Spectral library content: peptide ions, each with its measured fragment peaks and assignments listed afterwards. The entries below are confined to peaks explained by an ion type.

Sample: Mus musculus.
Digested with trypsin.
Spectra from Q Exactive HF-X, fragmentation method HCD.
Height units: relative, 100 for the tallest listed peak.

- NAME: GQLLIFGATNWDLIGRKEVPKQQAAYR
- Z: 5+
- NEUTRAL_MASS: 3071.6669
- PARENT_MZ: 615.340
M/Z | rel. int. | Annotation
226.155 | 28 | internal PK
227.175 | 92 | internal LL
299.171 | 88 | b3
318.180 | 14 | internal IFG
340.259 | 12 | internal LLI
412.260 | 19 | b4
480.251 | 18 | y4
481.263 | 59 | y8++
530.798 | 12 | y9++
548.651 | 11 | y14+++
548.982 | 12 | y14+++ 13C
586.344 | 28 | y15+++
624.687 | 41 | y16+++
758.412 | 52 | y19+++
801.091 | 100 | y21+++
850.121 | 95 | y22+++
936.528 | 49 | y16++
961.518 | 78 | y8
1029.564 | 37 | y17++
1086.587 | 22 | y18++
1128.591 | 10 | y19-NH3++
1137.115 | 18 | y19++
1192.639 | 9 | y21-NH3++
1201.148 | 19 | y21++
$$$$
How sure: 99%

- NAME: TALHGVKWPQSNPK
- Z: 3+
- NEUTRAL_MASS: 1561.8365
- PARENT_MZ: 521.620
M/Z | rel. int. | Annotation
110.072 | 39 | imm(H)
129.102 | 100 | y1-H2O
145.097 | 27 | a2
159.092 | 34 | imm(W)
173.092 | 33 | b2
244.165 | 19 | y2
335.680 | 21 | y6++
426.563 | 13 | y11+++
426.896 | 13 | y11+++ 13C
445.241 | 9 | y4
480.256 | 9 | b5
639.342 | 17 | y11++
670.351 | 58 | y6
856.431 | 8 | y7
1140.612 | 2 | y10
$$$$
How sure: 99%

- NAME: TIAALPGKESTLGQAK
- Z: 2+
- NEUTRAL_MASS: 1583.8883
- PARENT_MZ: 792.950
M/Z | rel. int. | Annotation
129.102 | 14 | y1-H2O
155.081 | 7 | internal PG
187.144 | 35 | a2
215.139 | 28 | b2
218.151 | 7 | y2
256.166 | 6 | internal IAA
283.175 | 6 | internal PGK
286.176 | 44 | b3
329.219 | 8 | a4
339.203 | 20 | b4-H2O
357.213 | 69 | b4
403.229 | 6 | y4
442.302 | 7 | a5
452.287 | 12 | b5-H2O
470.298 | 6 | b5
516.316 | 4 | y5
558.307 | 25 | y11++
614.850 | 7 | y12++
650.362 | 3 | y13++
685.886 | 10 | y14++
833.437 | 6 | y8
1018.560 | 6 | y10
1097.598 | 4 | y11-H2O
1098.583 | 5 | y11-NH3
1115.606 | 100 | y11
1228.682 | 8 | y12
1299.724 | 4 | y13
1370.766 | 7 | y14
$$$$
How sure: 99%

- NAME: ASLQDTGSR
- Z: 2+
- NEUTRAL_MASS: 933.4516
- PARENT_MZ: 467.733
M/Z | rel. int. | Annotation
74.061 | 21 | imm(T)
84.045 | 32 | imm(Q-NH3)
86.097 | 100 | imm(L/I)
101.072 | 28 | imm(Q)
175.119 | 36 | y1
254.150 | 13 | b3-H2O
319.173 | 8 | y3
323.150 | 9 | y6-H2O++
329.184 | 7 | internal SLQ
420.222 | 29 | y4
535.248 | 44 | y5
646.278 | 15 | y6-NH3
663.307 | 41 | y6
776.392 | 13 | y7
$$$$
How sure: 99%